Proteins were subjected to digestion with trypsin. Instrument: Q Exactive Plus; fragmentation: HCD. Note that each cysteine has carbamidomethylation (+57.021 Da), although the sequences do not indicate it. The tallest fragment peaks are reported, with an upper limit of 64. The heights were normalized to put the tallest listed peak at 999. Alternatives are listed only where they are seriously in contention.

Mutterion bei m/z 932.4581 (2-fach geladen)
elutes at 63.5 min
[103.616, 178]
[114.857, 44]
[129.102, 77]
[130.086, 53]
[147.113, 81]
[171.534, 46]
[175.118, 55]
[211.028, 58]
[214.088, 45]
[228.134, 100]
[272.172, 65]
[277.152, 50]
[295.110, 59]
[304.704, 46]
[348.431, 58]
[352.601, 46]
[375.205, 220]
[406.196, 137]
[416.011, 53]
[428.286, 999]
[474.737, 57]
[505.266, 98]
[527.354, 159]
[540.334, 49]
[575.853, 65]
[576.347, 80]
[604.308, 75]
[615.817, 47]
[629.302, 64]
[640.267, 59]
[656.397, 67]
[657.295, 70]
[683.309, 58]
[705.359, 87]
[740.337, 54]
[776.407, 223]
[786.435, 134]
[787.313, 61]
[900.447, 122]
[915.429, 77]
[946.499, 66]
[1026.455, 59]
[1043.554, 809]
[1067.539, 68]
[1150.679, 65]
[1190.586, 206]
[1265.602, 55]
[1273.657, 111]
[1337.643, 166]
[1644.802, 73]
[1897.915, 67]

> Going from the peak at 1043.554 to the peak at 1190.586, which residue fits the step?
The gap equals 147.032 and corresponds to methionine (M) with oxidation, which has a residue mass of 147.035.

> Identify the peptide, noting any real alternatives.
  LNNGQFM(+15.99)PAVATGTAPMK [0.99]

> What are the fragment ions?
129.102 -> y1-H2O, 130.086 -> y1-NH3, 147.113 -> y1, 228.134 -> b2, 375.205 -> y3, 604.308 -> y6, 657.295 -> b6-NH3, 705.359 -> y7, 946.499 -> y10, 1043.554 -> y11, 1190.586 -> y12, 1273.657 -> y13-CH4SO, 1337.643 -> y13

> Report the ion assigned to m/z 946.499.
That's y10 at m/z 946.499, in other words the last 10 residues (AVATGTAPMK), charge 1+.

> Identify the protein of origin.
NADP-dependent oxidoreductase domain-containing protein (AXG93_369s1240, A0A176VSN9), residues 12 to 29.